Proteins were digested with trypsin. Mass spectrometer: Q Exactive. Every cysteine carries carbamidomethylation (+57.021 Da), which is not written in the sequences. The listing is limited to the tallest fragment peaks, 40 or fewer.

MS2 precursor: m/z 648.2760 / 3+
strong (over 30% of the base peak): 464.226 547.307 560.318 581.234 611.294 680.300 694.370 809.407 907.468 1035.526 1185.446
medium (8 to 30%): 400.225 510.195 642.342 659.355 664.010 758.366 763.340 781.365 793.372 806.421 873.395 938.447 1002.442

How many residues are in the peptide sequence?
It has 16 residues.

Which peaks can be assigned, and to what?
464.226  y4
510.195  b4
581.234  b5
611.294  y5
680.300  b6
694.370  y6-CH4SO
758.366  y6
763.340  b7-H2O
873.395  y7
1002.442  y8
1185.446  b10

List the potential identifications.
HDEQAVTCEDFFAAM[Oxidation]R
Match confidence: 99%

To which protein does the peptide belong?
Puromycin-sensitive aminopeptidase (MPA1, Q8H0S9), residues 415 to 430; number of other genes with the same peptide: 5.

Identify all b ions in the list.
b4, b5, b6 and b10.

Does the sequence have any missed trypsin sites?
No, none.

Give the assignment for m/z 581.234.
That peak, m/z 581.234, is b5: the first 5 residues (HDEQA), charge 1+.